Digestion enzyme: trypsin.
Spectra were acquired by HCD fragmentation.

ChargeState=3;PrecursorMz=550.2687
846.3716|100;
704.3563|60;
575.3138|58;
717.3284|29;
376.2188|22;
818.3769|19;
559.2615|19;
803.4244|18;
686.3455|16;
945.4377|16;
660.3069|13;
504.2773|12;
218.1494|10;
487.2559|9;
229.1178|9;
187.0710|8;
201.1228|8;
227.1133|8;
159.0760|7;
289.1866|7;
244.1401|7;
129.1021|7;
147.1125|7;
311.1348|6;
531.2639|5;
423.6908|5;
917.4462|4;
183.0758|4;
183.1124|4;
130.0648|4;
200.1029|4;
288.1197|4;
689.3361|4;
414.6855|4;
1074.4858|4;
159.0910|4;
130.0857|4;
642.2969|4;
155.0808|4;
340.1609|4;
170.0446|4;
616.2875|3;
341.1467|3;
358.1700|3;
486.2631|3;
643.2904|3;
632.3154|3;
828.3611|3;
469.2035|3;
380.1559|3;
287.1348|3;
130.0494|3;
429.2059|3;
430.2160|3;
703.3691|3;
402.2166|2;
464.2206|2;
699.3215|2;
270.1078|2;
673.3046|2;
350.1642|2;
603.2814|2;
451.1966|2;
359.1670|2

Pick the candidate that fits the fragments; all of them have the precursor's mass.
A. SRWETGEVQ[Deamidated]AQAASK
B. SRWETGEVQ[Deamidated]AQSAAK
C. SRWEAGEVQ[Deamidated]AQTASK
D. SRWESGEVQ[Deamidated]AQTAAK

Which one? B, SRWETGEVQ[Deamidated]AQSAAK. The matched b and y ions number 17 for A, 19 for B, 4 for C and 6 for D.

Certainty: very high, 99%
Interpreted peaks:
mz,ion
846.3716,b7
704.3563,y7
575.3138,y6
717.3284,b6
376.2188,y4
818.3769,a7
559.2615,b4
803.4244,y8
686.3455,y7-H2O
945.4377,b8
660.3069,b5
504.2773,y5
218.1494,y2
229.1178,EV internal
187.0710,GE internal
201.1228,y2-NH3
227.1133,b2-NH3
159.0760,TG internal
289.1866,y3
244.1401,b2
129.1021,y1-H2O
147.1125,y1
531.2639,a4
423.6908,b7(2+)
917.4462,a8
200.1029,AQ internal
288.1197,ETG internal
689.3361,a6
414.6855,b7-H2O(2+)
1074.4858,b9
159.0910,immonium W
130.0857,y1-NH3
642.2969,b5-H2O
358.1700,AQSA internal
486.2631,y5-H2O
632.3154,a5
828.3611,b7-H2O
287.1348,AQS internal
430.2160,b3
402.2166,y8(2+)
464.2206,b8-H2O(2+)
699.3215,b6-H2O
270.1078,ETG-H2O internal
350.1642,b6-H2O(2+)
359.1670,b6(2+)